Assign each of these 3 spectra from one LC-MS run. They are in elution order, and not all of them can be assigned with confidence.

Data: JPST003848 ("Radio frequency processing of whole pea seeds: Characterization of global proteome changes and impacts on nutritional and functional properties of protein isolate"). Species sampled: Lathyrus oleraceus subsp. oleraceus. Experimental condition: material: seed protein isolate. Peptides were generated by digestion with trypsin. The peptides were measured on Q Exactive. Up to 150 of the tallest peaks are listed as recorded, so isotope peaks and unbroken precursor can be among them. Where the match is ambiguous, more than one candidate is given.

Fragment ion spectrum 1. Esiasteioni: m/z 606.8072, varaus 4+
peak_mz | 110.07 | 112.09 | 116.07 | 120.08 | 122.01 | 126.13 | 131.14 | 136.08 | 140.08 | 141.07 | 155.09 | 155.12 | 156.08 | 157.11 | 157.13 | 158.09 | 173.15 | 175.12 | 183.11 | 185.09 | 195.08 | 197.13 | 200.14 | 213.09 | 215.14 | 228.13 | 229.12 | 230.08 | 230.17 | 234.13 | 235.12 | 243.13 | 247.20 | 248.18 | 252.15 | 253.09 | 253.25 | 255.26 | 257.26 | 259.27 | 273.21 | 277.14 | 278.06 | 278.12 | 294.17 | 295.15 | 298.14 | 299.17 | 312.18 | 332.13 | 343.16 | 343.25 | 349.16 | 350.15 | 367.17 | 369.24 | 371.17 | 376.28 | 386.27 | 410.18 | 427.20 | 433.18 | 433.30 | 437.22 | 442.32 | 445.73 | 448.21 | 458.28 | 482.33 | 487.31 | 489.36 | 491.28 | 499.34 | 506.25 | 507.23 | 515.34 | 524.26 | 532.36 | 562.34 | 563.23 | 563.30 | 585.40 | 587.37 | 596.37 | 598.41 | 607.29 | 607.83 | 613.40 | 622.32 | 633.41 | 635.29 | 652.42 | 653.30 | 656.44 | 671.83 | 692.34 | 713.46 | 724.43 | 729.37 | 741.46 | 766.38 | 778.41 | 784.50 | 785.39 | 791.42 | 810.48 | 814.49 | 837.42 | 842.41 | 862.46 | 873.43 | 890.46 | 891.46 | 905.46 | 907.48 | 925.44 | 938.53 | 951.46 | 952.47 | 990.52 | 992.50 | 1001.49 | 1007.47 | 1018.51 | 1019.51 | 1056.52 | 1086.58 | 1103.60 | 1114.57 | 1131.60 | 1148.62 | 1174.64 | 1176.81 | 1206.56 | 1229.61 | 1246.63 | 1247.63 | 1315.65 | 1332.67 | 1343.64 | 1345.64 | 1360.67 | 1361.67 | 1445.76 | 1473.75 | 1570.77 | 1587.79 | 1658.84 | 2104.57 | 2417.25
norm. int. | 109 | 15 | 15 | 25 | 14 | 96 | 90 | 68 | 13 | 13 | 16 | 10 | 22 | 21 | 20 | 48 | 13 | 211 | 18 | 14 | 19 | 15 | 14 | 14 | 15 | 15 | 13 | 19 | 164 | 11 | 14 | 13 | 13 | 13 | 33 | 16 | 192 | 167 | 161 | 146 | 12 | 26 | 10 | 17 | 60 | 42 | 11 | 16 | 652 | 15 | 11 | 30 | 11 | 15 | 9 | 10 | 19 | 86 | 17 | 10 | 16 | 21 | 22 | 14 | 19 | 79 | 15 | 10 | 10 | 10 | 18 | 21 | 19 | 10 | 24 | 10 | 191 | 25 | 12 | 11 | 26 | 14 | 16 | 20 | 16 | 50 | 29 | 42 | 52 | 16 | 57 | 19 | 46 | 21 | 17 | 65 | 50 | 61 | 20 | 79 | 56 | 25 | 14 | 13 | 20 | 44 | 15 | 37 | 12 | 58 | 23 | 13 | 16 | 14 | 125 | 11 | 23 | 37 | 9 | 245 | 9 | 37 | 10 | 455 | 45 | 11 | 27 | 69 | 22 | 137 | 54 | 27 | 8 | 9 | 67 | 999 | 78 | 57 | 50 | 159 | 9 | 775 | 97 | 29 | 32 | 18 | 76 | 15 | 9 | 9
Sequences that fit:
* [+229.1629]-RLNQC[+45.9877]QLDNINALEPDHR | probable
Matched peaks: y1 175.12, y2 312.18, y3 427.20, y4 524.26, y5 653.30, y6 766.38, y7 837.42, y8 951.46, b1 386.27, b3 613.40, b4 741.46, b5 890.46, b5 2+ 445.73, b6 1018.51, b7 1131.60, b8 1246.63, b9 1360.67, b10 1473.75, b11 1587.79, b12 1658.84, y1-H2O 157.11, y1-NH3 158.09, y2-H2O 294.17, y2-NH3 295.15, y3-NH3 410.18, y4-H2O 506.25, y4-NH3 507.23, y5-H2O 635.29, b2-NH3 482.33, b3-NH3 596.37, b4-NH3 724.43, b5-NH3 873.43, b5-NH3 2+ 437.22, b6-NH3 1001.49, b7-NH3 1114.57, b8-NH3 1229.61, b9-NH3 1343.64, b9-H2O 2+ 671.83, b11-NH3 1570.77, b11-H2O 2+ 785.39, a3 585.40, a4 713.46, a5 862.46, a6 990.52, a7 1103.60, a9 1332.67, a10 1445.76, int(PD-CO) 185.09, int(LN-CO) 200.14, int(PD) 213.09, int(LE-CO) 215.14, int(LN) 228.13, int(LD) 229.12, int(DN) 230.08, int(LE) 243.13, int(DH) 253.09, int(QC[+45.9877]) 278.06, int(INA) 299.17, int(LDN) 343.16, int(PDH) 350.15, immonium H 110.07, immonium R-NH3 112.09, intact tag 230.17, reporter ion 126.13, reporter ion 131.14, y8 isotope 952.47, b8 isotope 1247.63, b9 isotope 1361.67

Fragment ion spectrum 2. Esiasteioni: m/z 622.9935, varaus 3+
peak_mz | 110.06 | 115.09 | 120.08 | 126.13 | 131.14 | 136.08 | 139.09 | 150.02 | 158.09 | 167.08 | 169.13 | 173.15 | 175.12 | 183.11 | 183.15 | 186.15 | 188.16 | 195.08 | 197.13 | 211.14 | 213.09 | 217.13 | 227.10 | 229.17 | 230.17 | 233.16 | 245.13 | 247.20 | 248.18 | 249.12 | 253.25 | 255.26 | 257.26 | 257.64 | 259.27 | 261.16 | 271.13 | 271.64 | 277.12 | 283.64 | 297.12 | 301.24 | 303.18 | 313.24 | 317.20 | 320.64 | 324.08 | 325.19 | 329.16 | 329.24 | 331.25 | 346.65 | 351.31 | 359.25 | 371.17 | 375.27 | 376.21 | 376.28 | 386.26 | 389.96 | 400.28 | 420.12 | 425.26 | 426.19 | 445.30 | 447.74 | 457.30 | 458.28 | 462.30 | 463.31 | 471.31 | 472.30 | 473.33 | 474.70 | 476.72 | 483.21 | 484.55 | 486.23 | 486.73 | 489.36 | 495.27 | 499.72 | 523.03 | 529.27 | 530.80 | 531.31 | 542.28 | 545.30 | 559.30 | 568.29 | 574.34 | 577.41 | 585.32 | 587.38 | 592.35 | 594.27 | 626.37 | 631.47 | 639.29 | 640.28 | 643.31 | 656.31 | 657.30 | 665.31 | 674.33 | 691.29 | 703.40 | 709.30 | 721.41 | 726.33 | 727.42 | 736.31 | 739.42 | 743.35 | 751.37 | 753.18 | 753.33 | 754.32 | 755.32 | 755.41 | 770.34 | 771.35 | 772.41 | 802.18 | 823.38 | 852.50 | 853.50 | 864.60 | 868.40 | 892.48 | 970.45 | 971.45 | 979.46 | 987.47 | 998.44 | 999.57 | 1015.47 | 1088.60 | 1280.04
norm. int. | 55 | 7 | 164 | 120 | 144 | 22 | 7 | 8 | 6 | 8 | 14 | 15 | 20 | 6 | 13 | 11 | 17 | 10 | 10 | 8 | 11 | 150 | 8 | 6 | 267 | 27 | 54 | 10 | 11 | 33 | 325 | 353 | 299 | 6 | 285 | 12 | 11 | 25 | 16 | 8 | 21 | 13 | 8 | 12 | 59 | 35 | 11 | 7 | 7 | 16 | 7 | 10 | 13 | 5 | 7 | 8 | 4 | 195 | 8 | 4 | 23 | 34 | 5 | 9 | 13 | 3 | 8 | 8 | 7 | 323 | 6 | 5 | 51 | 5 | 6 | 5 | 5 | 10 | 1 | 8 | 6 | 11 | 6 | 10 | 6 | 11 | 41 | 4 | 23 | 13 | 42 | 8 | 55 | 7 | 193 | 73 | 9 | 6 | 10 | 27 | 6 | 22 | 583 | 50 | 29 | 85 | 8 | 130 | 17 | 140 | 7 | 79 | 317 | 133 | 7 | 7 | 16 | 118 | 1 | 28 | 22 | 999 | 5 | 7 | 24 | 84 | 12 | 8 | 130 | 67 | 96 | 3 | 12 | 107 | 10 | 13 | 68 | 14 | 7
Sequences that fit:
* (tmt)-SD(-h2o)QDNPFIFESK(tmt) | probable
Molecular formula: C79[13C]8H129N17[15N]2O26
Bonds covered: 10 of 11
Matched peaks: y1 376.28, y2 463.31, y3 592.35, y4 739.42, y5 852.50, y6 999.57, b1 317.20, b3 542.28, b4 657.30, b5 771.35, b6 868.40, b7 1015.47, y1-NH3 359.25, y2-H2O 445.30, y3-H2O 574.34, y4-H2O 721.41, b4-H2O 639.29, b4-NH3 640.28, b5-H2O 753.33, b5-NH3 754.32, b7-NH3 998.44, a5 743.35, a7 987.47, int(PF-CO) 217.13, int(FI-CO) 233.16, int(PF) 245.13, int(FE-CO) 249.12, int(FI) 261.16, int(FE) 277.12, immonium F 120.08, intact tag 230.17, reporter ion 126.13, reporter ion 131.14, b5-NH3 isotope 755.32, y5 isotope 853.50

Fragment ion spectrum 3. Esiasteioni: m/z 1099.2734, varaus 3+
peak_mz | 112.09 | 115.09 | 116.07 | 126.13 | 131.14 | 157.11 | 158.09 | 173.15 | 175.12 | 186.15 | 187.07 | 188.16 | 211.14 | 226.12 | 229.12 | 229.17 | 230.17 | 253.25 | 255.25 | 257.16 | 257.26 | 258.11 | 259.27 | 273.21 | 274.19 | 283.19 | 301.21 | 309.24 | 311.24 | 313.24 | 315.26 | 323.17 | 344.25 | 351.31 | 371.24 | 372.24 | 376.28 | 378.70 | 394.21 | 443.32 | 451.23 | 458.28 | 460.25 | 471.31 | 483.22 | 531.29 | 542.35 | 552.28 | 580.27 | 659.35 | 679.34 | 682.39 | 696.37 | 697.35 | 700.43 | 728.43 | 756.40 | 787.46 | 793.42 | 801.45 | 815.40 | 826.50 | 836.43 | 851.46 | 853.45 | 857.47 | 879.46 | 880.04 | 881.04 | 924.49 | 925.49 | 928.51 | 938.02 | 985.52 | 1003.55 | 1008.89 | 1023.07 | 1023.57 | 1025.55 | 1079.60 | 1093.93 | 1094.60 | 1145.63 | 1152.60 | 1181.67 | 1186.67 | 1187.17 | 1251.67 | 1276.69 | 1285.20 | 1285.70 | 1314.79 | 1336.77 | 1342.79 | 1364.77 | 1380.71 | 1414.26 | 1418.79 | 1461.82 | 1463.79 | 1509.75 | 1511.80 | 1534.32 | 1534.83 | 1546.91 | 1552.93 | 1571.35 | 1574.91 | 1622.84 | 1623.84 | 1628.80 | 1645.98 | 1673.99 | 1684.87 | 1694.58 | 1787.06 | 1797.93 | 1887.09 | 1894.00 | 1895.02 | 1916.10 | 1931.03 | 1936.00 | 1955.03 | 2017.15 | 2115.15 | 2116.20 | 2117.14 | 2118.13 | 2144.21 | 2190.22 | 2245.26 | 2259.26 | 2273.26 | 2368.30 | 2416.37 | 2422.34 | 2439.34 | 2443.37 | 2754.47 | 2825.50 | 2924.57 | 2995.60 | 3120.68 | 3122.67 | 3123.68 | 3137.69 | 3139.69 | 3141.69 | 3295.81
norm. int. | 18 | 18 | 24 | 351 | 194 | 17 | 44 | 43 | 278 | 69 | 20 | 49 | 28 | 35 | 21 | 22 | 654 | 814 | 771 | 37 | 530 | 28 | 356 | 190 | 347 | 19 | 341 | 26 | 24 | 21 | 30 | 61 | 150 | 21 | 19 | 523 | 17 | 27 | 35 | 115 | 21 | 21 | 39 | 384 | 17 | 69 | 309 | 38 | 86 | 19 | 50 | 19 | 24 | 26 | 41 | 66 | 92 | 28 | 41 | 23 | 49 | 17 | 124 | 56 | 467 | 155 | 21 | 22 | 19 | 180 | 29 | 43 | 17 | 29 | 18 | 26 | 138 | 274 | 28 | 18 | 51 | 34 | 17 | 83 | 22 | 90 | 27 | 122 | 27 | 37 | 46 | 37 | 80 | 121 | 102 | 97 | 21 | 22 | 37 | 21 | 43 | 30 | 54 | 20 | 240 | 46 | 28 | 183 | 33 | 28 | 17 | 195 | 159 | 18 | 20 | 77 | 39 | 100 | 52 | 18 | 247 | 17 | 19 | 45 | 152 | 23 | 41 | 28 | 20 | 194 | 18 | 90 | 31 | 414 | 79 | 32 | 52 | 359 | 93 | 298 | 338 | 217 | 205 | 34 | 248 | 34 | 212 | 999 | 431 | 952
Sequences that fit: none found